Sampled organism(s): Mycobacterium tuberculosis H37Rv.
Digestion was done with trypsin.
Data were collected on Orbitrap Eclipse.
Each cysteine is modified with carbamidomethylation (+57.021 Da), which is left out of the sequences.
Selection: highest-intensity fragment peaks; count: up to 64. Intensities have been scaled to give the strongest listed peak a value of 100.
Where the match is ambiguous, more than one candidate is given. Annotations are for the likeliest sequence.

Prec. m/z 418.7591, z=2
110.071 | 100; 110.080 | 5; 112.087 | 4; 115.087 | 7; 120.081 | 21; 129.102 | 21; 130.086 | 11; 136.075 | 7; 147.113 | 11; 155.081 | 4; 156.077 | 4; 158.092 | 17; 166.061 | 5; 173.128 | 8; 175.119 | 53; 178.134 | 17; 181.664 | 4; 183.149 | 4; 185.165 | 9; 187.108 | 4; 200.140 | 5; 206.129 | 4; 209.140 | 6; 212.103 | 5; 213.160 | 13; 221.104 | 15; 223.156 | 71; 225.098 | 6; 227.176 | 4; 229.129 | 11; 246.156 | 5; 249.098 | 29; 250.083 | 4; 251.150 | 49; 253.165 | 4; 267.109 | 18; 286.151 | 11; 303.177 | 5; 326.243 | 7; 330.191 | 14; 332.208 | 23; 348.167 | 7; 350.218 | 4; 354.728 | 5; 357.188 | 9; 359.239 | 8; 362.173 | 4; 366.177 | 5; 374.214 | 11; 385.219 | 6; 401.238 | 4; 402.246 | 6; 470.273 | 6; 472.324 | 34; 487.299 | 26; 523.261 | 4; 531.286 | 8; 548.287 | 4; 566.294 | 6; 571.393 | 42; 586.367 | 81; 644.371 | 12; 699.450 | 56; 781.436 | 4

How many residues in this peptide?
A total of 8 residues.

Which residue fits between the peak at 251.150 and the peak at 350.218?
That is a gap of 99.068, so it matches valine (V) (residue mass 99.068).

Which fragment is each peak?
175.12	y_1 +R
246.16	y_2 +A
303.18	y_3 +G
374.21	y_4 +A
487.30	y_5 +L
586.37	y_6 +V
699.45	y_7 +L
251.15	b_2 +HL
350.22	b_3 +V
158.09	y_1-NH3
229.13	y_2-NH3
286.15	y_3-NH3
357.19	y_4-NH3
470.27	y_5-NH3
332.21	b_3-H2O
223.16	a_2
185.17	internal LV-CO
213.16	internal LV
326.24	internal LVL
110.07	H immonium
112.09	R-NH3 immonium

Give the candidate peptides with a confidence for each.
HLVLAGAR [very high, 99%]
Probable second peptide in the scan: EHVLLAR, 2+, precursor 419.25. Ions: b_2 267.11, y_3 359.24, b_3 366.18, y_4 472.32, y_5 571.39